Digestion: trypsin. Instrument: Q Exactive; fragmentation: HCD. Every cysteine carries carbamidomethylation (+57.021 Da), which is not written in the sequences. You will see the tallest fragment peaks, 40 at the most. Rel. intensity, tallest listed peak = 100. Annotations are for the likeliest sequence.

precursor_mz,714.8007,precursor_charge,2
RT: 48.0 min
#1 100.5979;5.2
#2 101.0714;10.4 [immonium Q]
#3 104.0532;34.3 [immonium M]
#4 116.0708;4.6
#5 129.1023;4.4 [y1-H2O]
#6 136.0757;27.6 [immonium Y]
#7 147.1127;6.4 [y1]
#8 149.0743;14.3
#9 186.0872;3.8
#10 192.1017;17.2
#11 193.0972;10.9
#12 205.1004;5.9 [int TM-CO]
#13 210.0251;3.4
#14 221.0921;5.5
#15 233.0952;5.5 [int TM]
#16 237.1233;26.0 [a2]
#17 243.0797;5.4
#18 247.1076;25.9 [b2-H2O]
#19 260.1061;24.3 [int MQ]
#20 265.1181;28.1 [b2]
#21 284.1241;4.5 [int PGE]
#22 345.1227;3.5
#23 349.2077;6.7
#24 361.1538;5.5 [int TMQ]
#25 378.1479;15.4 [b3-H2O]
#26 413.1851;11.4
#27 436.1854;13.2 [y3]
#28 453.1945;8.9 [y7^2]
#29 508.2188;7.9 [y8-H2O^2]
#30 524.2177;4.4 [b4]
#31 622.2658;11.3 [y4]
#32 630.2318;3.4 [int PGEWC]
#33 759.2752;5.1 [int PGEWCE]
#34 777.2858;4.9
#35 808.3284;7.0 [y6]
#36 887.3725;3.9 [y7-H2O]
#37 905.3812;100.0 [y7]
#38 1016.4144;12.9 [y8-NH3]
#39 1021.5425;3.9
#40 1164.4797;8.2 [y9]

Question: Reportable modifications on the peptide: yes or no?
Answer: Negative.

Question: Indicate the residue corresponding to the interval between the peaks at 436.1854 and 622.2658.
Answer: It works out to 186.0804, which fits tryptophan (W) (residue mass 186.0793).

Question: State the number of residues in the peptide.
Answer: It has 11 residues.

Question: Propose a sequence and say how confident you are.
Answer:
1) YTMQPGEWCEK, almost certain

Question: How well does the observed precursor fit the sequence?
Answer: The m/z should be 714.7998 in theory, so the error is +1.3 ppm.

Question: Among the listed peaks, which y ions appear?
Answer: y1, y3, y4, y6, y7 and y9.